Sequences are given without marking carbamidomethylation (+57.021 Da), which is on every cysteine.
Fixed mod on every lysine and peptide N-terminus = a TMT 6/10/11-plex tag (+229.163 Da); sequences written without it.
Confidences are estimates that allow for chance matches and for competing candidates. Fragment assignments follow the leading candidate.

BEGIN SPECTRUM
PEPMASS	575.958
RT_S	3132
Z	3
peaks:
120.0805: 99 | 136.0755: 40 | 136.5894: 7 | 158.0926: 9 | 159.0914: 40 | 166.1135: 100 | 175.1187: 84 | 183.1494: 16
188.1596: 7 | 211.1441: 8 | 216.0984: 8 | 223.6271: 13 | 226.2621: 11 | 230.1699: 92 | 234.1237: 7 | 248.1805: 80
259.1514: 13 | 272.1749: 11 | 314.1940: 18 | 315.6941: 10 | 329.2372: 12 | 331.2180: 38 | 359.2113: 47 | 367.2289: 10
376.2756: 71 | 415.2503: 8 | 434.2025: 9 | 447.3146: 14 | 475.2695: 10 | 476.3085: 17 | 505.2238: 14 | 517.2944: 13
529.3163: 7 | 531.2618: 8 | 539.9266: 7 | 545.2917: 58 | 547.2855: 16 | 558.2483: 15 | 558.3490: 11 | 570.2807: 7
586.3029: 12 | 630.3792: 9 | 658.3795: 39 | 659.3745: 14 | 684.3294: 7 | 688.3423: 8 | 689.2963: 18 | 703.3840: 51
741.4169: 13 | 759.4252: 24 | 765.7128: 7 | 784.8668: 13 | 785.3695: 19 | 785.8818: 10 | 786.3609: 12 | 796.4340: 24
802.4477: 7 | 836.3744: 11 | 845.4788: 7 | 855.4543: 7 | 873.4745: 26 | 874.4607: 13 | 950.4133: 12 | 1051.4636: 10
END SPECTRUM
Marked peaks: y1 175.1187, y2 331.2180, y2++ 166.1135, y3++ 223.6271, y10++ 684.3294, b1 359.2113, b2 545.2917, b3 658.3795, b4 759.4252, b5 873.4745, y1-NH3 158.0926, y2-NH3 314.1940, y5-NH3 689.2963, y6-NH3 836.3744, y7-NH3 950.4133, y8-NH3 1051.4636, b4-H2O 741.4169, b5-H2O 855.4543, a2 517.2944, a3 630.3792, precursor-NH3+++ 570.2807, int TN 216.0984, imm F 120.0805, imm W 159.0914, intact tag 230.1699
Peptide: EWLTNFMEDRR
Confidence in the match: 99%
Explained intensity: 56%
Bond coverage: 8 of 10
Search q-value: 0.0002

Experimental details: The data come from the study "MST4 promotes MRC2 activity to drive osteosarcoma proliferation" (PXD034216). Origin (species): Homo sapiens. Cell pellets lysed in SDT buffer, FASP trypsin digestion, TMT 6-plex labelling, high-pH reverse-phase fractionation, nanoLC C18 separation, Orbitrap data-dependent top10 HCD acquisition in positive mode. Conditions of this sample: strain: SaOS-2; material: osteosarcoma cells; tmt mix: MST4 overexpression and empty vector control, three replicates each. The protein sample was treated with trypsin for digestion. Tandem mass spectra were obtained on Orbitrap Fusion by means of HCD fragmentation.